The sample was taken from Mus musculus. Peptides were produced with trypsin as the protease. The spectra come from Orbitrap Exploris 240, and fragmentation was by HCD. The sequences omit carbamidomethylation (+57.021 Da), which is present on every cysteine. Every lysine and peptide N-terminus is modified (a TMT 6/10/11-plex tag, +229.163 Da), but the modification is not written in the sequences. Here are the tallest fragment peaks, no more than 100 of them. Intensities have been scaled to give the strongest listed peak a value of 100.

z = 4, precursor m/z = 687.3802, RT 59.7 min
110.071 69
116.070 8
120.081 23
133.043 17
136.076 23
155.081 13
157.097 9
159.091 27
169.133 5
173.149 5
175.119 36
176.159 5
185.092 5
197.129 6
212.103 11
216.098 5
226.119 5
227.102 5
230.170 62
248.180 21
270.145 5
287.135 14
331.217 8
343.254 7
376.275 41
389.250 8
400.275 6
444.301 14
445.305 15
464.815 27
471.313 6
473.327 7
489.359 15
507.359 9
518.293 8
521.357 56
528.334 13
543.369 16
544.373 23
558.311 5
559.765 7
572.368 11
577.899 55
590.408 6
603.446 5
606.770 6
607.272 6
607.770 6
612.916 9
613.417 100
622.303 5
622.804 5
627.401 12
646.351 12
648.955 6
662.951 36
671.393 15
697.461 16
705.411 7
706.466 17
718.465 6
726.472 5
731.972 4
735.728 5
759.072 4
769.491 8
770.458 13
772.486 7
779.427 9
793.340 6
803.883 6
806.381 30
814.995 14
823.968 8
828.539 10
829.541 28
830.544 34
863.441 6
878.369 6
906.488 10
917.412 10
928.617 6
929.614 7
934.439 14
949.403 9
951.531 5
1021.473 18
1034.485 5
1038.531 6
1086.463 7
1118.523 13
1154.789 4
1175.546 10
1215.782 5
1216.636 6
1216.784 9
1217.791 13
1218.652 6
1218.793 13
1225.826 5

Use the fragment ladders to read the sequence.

A neutral mass of 2745.492 Da follows from the precursor at m/z 687.3802 with charge 4+.

With water plus a proton (19.018) as the starting point, the y ladder from the C-terminus reads:
y1 175.119: +156.101 = R
y3 389.250: +214.131 = a gap (could be L/I + T, in either order)
y4 518.293: +129.043 = E
y5 646.351: +128.058 = Q
y6 806.381: +160.030 = C(+57.02)
y7 934.439: +128.058 = Q
y8 1021.473: +87.034 = S
y9 1118.523: +97.050 = P
y10 1175.546: +57.023 = G
From: last y ion; to: whole peptide (MH+); difference: 1570.95 = a gap that this step does not resolve

Stepping through the b ions from the N-terminus, beginning from a proton (1.007):
b1 343.254: +342.247 = L/I with the terminal +229.16
b ion 928.617: +585.363 = a gap that this step does not resolve
b ion 1154.789: +226.172 = a gap consistent with L/I + L/I
b ion 1225.826: +71.037 = A

The complement of y 1175.546 lies 346.13 from b 1225.826: a gap that this step does not resolve

Partial sequence: L<585.363><226.172>A<346.13>GPSQCQE<214.131>R. Leu and Ile weigh the same, so both are written L.

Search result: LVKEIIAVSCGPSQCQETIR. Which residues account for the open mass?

The gap of 585.363 is VK[TMT6plex]E, calculated 585.369.
The gap of 226.172 is II, calculated 226.168.
The gap of 346.13 is VSC[Carbamidomethyl], calculated 346.131.
The gap of 214.131 is TI, calculated 214.132.
Peptide mass: 2745.492 Da (calculated).

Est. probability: 99%
Fragment assignments: b7^2 = 613.42; intact tag = 230.17; b5^2 = 521.36; b6^2 = 577.90; b8^2 = 662.95; y1 = 175.12; y6 = 806.38; b4^2 = 464.82; y8 = 1021.47; b9^2 = 706.47; imm C(cam) = 133.04; b9-H2O^2 = 697.46; y7 = 934.44; b11^2 = 815.00; y9 = 1118.52; y5 = 646.35; y7-NH3 = 917.41; y10 = 1175.55; y3 = 389.25; y4 = 518.29; y9^2 = 559.77; b4 isotope = 929.61; b1 = 343.25; b4 = 928.62; b7 = 1225.83; b6 = 1154.79